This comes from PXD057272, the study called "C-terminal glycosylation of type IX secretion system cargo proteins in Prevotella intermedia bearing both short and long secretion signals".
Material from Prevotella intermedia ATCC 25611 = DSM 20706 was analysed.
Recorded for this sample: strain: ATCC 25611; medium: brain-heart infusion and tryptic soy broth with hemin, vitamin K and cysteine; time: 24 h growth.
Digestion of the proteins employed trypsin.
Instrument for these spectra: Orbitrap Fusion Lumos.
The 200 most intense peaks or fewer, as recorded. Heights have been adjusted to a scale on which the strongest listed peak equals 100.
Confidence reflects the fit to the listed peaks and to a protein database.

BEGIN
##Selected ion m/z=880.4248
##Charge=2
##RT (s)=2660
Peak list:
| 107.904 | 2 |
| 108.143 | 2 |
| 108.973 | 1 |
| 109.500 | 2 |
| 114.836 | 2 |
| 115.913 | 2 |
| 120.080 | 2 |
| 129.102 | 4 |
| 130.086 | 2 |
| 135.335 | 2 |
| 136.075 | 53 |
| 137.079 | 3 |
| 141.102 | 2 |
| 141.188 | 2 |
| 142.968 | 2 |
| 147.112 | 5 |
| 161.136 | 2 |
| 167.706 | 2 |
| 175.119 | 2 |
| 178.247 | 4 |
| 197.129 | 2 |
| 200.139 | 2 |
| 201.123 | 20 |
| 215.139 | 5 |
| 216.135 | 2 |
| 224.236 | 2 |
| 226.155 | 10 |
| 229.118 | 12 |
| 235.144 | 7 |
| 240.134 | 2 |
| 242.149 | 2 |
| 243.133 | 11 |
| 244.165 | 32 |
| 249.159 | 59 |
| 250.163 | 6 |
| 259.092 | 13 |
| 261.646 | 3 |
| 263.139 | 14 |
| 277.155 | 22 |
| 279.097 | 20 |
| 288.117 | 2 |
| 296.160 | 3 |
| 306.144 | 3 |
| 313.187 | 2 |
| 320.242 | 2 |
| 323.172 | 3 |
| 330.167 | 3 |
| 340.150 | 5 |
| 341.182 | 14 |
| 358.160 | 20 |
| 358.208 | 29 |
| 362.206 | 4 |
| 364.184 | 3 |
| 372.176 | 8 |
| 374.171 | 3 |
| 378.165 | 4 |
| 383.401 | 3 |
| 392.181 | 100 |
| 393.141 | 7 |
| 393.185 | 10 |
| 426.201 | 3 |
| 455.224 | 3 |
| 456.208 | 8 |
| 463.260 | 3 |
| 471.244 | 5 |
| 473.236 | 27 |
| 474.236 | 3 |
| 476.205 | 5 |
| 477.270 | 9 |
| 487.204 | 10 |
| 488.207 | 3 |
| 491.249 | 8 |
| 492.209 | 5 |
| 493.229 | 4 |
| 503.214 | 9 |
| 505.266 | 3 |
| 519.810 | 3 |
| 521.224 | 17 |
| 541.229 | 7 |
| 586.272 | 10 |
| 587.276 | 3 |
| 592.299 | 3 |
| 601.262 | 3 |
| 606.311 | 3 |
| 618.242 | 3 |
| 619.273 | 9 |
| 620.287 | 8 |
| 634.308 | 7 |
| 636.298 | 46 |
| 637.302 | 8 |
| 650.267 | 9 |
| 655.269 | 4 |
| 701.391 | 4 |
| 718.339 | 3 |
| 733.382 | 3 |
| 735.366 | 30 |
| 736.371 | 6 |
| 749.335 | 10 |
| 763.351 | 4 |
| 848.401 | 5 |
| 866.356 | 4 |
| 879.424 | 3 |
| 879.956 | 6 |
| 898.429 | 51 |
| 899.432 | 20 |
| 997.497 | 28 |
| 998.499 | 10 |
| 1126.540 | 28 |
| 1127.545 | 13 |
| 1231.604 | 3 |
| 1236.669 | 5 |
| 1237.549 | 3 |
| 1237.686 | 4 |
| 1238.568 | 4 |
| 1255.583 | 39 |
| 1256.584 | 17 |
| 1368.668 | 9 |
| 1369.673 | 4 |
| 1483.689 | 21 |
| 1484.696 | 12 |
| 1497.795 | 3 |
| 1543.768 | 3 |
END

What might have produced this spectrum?
1. IYDIEEVYVYDNPK | 99%

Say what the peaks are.
y1 at 147.112, y2 at 244.165, y3 at 358.208, y4 at 473.236, y5 at 636.298, y6 at 735.366, y7 at 898.429, y8 at 997.497, y9 at 1126.540, y10 at 1255.583, y11 at 1368.668, y12 at 1483.689, b2 at 277.155, b3 at 392.181, b4 at 505.266, b5 at 634.308, b6 at 763.351, y1-H2O at 129.102, y1-NH3 at 130.086, y2-H2O at 226.155, y3-NH3 at 341.182, y4-H2O at 455.224, y4-NH3 at 456.208, y5-NH3 at 619.273, y6-NH3 at 718.339, b3-H2O at 374.171, a2 at 249.159, a3 at 364.184, a4 at 477.270, a5 at 606.311, internal DI-CO at 201.123, internal IE-CO at 215.139, internal DI at 229.118, internal VY-CO at 235.144, internal IE at 243.133, internal EE at 259.092, internal VY at 263.139, internal YD at 279.097, internal DIE-H2O at 340.150, internal DIE at 358.160, internal VYV at 362.206, internal IEE at 372.176, internal VYD at 378.165, internal YDN at 393.141, internal YVY at 426.201, internal IEEV at 471.244, internal DIEE at 487.204, internal EVYV at 491.249, internal VYDN at 492.209, internal YDIE at 521.224, internal YVYD at 541.229, imm. Y at 136.075, imm. Y isotope at 137.079, a2 isotope at 250.163, b3 isotope at 393.185, y4 isotope at 474.236, internal DIEE isotope at 488.207, y5 isotope at 637.302, y6 isotope at 736.371, y7 isotope at 899.432, y8 isotope at 998.499, y9 isotope at 1127.545, y10 isotope at 1256.584, y11 isotope at 1369.673, y12 isotope at 1484.696

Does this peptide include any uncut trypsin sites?
It has none.